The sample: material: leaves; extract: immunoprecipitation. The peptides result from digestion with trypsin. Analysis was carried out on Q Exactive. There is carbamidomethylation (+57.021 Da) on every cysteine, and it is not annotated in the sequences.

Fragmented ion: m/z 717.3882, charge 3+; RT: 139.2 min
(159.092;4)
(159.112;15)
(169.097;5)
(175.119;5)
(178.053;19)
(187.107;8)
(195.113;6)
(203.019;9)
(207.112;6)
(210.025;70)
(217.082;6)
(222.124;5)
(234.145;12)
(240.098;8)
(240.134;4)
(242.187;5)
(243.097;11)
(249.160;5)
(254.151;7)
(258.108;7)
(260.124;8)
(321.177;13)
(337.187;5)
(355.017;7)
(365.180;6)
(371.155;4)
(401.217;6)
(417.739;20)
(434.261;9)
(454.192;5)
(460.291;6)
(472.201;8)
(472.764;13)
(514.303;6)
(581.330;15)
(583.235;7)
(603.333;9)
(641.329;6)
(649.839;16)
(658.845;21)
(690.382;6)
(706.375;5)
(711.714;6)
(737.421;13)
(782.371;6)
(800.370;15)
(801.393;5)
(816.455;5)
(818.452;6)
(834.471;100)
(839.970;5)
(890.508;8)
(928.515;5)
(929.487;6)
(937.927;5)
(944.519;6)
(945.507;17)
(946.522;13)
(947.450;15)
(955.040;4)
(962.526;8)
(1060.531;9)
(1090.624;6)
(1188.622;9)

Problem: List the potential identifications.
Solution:
1. [Acetyl]-AEQTEKAFLKQPGVFLSSK (confidence 99%)

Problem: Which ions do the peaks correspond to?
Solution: {"y2": 234.145, "y3": 321.177, "y4": 434.261, "y5": 581.330, "y7": 737.421, "y8": 834.471, "y8^2": 417.739, "y9": 962.526, "y10": 1090.624, "y15^2": 839.970, "y16^2": 890.508, "b2": 243.097, "b3": 371.155, "b4": 472.201, "b7": 800.370, "b8": 947.450, "b9": 1060.531, "b10": 1188.622, "b11^2": 658.845, "y8-18": 816.455, "y9-18": 944.519, "y9-17": 945.507, "y9-18^2": 472.764, "b4-18": 454.192, "b5-18": 583.235, "b7-18": 782.371, "b11-18^2": 649.839, "p-17^3": 711.714, "EQ-18 internal": 240.098, "LK internal": 242.187, "PGV internal": 254.151, "EQ internal": 258.108, "PGVF internal": 401.217, "KAFL internal": 460.291, "PGVFL internal": 514.303}

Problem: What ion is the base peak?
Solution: m/z 834.471 is assigned as y8, that is, the last 8 residues (PGVFLSSK), charge 1+.